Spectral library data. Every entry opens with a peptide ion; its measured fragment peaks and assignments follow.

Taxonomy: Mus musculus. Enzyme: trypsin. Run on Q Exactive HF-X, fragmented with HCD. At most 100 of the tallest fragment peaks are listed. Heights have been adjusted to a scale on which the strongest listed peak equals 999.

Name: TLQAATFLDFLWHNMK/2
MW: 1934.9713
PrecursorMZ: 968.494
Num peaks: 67
136.076 999
147.113 239 y1
155.082 231
159.092 384 immonium W
175.120 427
187.145 697 a2
200.103 249 int. QA
201.125 214
214.450 317
215.139 423 b2
226.119 360
242.150 197 int. LQ
313.152 122
325.186 109 b3-H2O
343.200 291 b3
355.163 138
372.188 99 int. QAAT
392.199 209 y3
414.233 170 b4
426.239 71
440.247 69
467.256 67 b5-H2O
485.281 273 b5
486.293 86
529.257 478 y4
542.289 65
570.290 68
577.272 69
586.325 129 b6
600.298 63
632.367 67
672.326 89
689.358 62
696.366 64
697.342 64
715.339 339 y5
760.378 78
776.401 103
795.409 76
828.418 144 y6
848.477 139
852.421 139 y14-H2O^2+
956.492 138
975.486 202 y7
1046.562 129
1090.527 276 y8
1097.105 171
1097.589 156
1099.550 135
1112.582 97
1113.546 96
1149.536 106
1178.617 103
1188.569 106
1203.604 379 y9
1205.587 141
1224.608 97
1233.594 108
1257.728 91
1305.611 116
1309.647 108
1346.678 119
1350.666 257 y10
1451.723 351 y11
1522.756 268 y12
1593.780 149 y13
1594.778 194 y13 M+1
Probability correct: 99%

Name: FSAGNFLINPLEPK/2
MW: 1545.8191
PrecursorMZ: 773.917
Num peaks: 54
110.072 431
120.081 999 immonium F
129.102 873 y1-H2O
136.076 460
147.113 473 y1
175.119 236
207.112 254 a2
217.098 385 b2-H2O
226.155 149 y2-H2O
234.145 573
240.097 153
244.165 769 y2
319.139 71 int. GNF
325.188 82 int. INP
340.187 192 int. PLE
347.230 128
355.198 181 y3-H2O
390.179 69 int. AGNF
432.182 98
442.171 101
454.228 181 int. NPLE
458.244 72
460.182 211 b5-NH3
477.209 83 b5
567.321 77
573.267 75
579.254 74
583.346 368 y5
586.331 158
603.338 58
607.244 79 b6-NH3
680.371 66 y6-NH3
693.352 58
697.386 307 y6
768.378 395
768.710 354
810.472 303 y7
850.891 103
859.398 426
923.421 235
973.465 208
987.461 492
1021.997 70
1030.018 103
1030.499 96
1044.497 114 b10-NH3
1070.630 144 y9
1088.030 74
1143.561 33
1184.650 65 y10
1241.682 124 y11
1304.697 29
1312.705 58 y12
1399.736 32 y13
Probability correct: 99%